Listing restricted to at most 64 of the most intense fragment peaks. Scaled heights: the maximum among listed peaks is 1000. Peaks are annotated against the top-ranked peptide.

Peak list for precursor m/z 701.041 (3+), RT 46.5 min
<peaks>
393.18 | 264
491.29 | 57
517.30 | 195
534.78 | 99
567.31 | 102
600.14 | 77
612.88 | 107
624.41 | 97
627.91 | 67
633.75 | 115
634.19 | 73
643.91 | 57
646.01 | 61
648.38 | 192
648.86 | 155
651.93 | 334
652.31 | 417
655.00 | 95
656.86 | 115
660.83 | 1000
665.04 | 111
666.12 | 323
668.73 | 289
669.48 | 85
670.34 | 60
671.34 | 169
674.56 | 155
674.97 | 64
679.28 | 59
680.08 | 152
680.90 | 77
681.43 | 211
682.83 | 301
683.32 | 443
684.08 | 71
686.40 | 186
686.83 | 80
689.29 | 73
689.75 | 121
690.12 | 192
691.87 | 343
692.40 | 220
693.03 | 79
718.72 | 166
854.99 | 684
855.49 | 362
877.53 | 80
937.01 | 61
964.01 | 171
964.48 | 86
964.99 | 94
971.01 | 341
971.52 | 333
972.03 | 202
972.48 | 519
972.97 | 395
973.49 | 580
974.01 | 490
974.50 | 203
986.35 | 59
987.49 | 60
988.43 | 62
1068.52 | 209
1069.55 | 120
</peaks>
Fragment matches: y3 = 393.18, y8 = 971.52, y9 = 1068.52, y9 2+ = 534.78, y10 2+ = 612.88, b2 = 491.29, b6 = 877.53, b7 2+ = 517.30, b10 2+ = 665.04, b13 2+ = 854.99, b15 2+ = 964.01, y9 13C = 1069.55
Match: [TMTpro]-SVVTGERPPTHQDAFR (high)
Modifications: a TMTpro tag on the N-terminus | Explained intensity: 19% | Backbone bonds with an ion: 7 of 15 | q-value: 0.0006 | Taxon: Streptomyces formicae | Observed mass: 2100.101 Da | Order not fixed by the main ion series: S1-V2, V3-E6, P9-T10, H11-D13, A14-F15

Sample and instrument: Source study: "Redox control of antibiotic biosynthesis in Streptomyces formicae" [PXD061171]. The specimen is from Streptomyces formicae. Conditions of this sample: material: whole-cell biomass; medium: SFM agar; time: 5 days growth. The proteins underwent trypsin digestion. The spectra come from Orbitrap Eclipse, and fragmentation was by CID. Fragment tolerance: 0.5 m/z.